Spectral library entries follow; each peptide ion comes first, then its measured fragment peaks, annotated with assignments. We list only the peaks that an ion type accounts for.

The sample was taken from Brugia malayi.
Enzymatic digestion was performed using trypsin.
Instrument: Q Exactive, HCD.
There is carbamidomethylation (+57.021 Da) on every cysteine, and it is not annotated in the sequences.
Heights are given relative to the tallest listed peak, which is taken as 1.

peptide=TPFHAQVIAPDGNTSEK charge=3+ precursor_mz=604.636
1) m/z: 110.071 i: 0.283 annotation: H immonium
2) m/z: 129.102 i: 0.174 annotation: y1-H2O
3) m/z: 147.112 i: 0.065 annotation: y1
4) m/z: 185.091 i: 0.102 annotation: internal PD-CO
5) m/z: 209.102 i: 0.135 annotation: internal HA
6) m/z: 213.086 i: 0.167 annotation: internal PD
7) m/z: 213.159 i: 0.058 annotation: internal VI
8) m/z: 258.143 i: 0.112 annotation: y2-H2O
9) m/z: 276.154 i: 0.060 annotation: y2
10) m/z: 285.133 i: 0.064 annotation: internal FH
11) m/z: 337.159 i: 0.056 annotation: internal HAQ
12) m/z: 341.667 i: 0.164 annotation: b6++
13) m/z: 356.169 i: 0.056 annotation: internal FHA
14) m/z: 363.185 i: 0.058 annotation: y3
15) m/z: 382.186 i: 0.056 annotation: internal PFH
16) m/z: 391.201 i: 0.277 annotation: b7++
17) m/z: 424.191 i: 0.730 annotation: y8++
18) m/z: 447.743 i: 0.173 annotation: b8++
19) m/z: 459.709 i: 0.104 annotation: y9++
20) m/z: 483.231 i: 0.124 annotation: b4
21) m/z: 554.269 i: 0.140 annotation: b5
22) m/z: 581.279 i: 0.157 annotation: internal PFHAQ
23) m/z: 635.298 i: 0.311 annotation: y6
24) m/z: 680.349 i: 0.109 annotation: internal PFHAQV
25) m/z: 682.327 i: 0.244 annotation: b6
26) m/z: 750.322 i: 0.285 annotation: y7
27) m/z: 781.394 i: 0.508 annotation: b7
28) m/z: 847.375 i: 1.000 annotation: y8
29) m/z: 894.479 i: 0.111 annotation: b8
30) m/z: 918.412 i: 0.395 annotation: y9
31) m/z: 965.512 i: 0.119 annotation: b9
Probability: 99%

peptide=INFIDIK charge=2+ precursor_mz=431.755
1) m/z: 120.081 i: 1.000 annotation: F immonium
2) m/z: 129.102 i: 0.493 annotation: y1-H2O
3) m/z: 130.086 i: 0.434 annotation: y1-NH3
4) m/z: 147.113 i: 0.736 annotation: y1
5) m/z: 200.139 i: 0.089 annotation: a2
6) m/z: 201.123 i: 0.231 annotation: internal ID-CO
7) m/z: 211.107 i: 0.200 annotation: b2-NH3
8) m/z: 228.134 i: 0.333 annotation: b2
9) m/z: 229.118 i: 0.109 annotation: internal ID
10) m/z: 233.164 i: 0.333 annotation: internal FI-CO
11) m/z: 234.123 i: 0.565 annotation: internal NF-CO
12) m/z: 242.186 i: 0.097 annotation: y2-H2O
13) m/z: 260.196 i: 0.767 annotation: y2
14) m/z: 261.159 i: 0.145 annotation: internal FI
15) m/z: 262.118 i: 0.272 annotation: internal NF
16) m/z: 358.175 i: 0.117 annotation: b3-NH3
17) m/z: 375.201 i: 0.140 annotation: b3
18) m/z: 375.223 i: 0.289 annotation: y3
19) m/z: 376.186 i: 0.346 annotation: internal FID
20) m/z: 488.307 i: 0.171 annotation: y4
21) m/z: 490.228 i: 0.154 annotation: internal NFID
22) m/z: 635.375 i: 0.494 annotation: y5
23) m/z: 732.391 i: 0.217 annotation: y6-NH3
24) m/z: 749.417 i: 0.477 annotation: y6
Probability: 99%

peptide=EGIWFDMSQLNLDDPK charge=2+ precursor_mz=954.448
1) m/z: 101.071 i: 0.205 annotation: Q immonium
2) m/z: 120.081 i: 0.346 annotation: F immonium
3) m/z: 129.102 i: 0.220 annotation: y1-H2O
4) m/z: 147.113 i: 0.142 annotation: y1
5) m/z: 159.076 i: 0.142 annotation: a2
6) m/z: 159.091 i: 1.000 annotation: W immonium
7) m/z: 169.061 i: 0.112 annotation: b2-H2O
8) m/z: 187.071 i: 0.235 annotation: b2
9) m/z: 200.139 i: 0.086 annotation: internal LN-CO
10) m/z: 213.087 i: 0.102 annotation: internal DP
11) m/z: 216.098 i: 0.131 annotation: internal SQ
12) m/z: 219.080 i: 0.089 annotation: internal MS
13) m/z: 226.155 i: 0.139 annotation: y2-H2O
14) m/z: 228.134 i: 0.144 annotation: internal LN
15) m/z: 244.165 i: 0.600 annotation: y2
16) m/z: 300.154 i: 0.136 annotation: b3
17) m/z: 468.223 i: 0.141 annotation: b4-H2O
18) m/z: 486.234 i: 0.084 annotation: b4
19) m/z: 701.344 i: 0.127 annotation: y6
20) m/z: 804.867 i: 0.088 annotation: y13++
21) m/z: 1029.522 i: 0.128 annotation: y9
22) m/z: 1275.582 i: 0.167 annotation: y11
23) m/z: 1422.660 i: 0.124 annotation: y12
Probability: 99%

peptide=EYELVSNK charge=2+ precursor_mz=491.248
1) m/z: 102.055 i: 0.392 annotation: a1
2) m/z: 129.101 i: 0.686 annotation: y1-H2O
3) m/z: 130.085 i: 0.203 annotation: y1-NH3
4) m/z: 136.075 i: 1.000 annotation: Y immonium
5) m/z: 147.112 i: 0.272 annotation: y1
6) m/z: 215.138 i: 0.164 annotation: internal EL-CO
7) m/z: 243.132 i: 0.102 annotation: internal EL
8) m/z: 244.127 i: 0.099 annotation: y2-NH3
9) m/z: 261.154 i: 0.179 annotation: y2
10) m/z: 265.116 i: 0.418 annotation: a2
11) m/z: 275.100 i: 0.238 annotation: b2-H2O
12) m/z: 293.111 i: 0.072 annotation: b2
13) m/z: 331.158 i: 0.063 annotation: y3-NH3
14) m/z: 348.185 i: 0.653 annotation: y3
15) m/z: 404.142 i: 0.230 annotation: b3-H2O
16) m/z: 447.253 i: 0.365 annotation: y4
17) m/z: 517.225 i: 0.072 annotation: b4-H2O
18) m/z: 560.336 i: 0.261 annotation: y5
19) m/z: 671.365 i: 0.065 annotation: y6-H2O
20) m/z: 689.378 i: 0.172 annotation: y6
Probability: 99%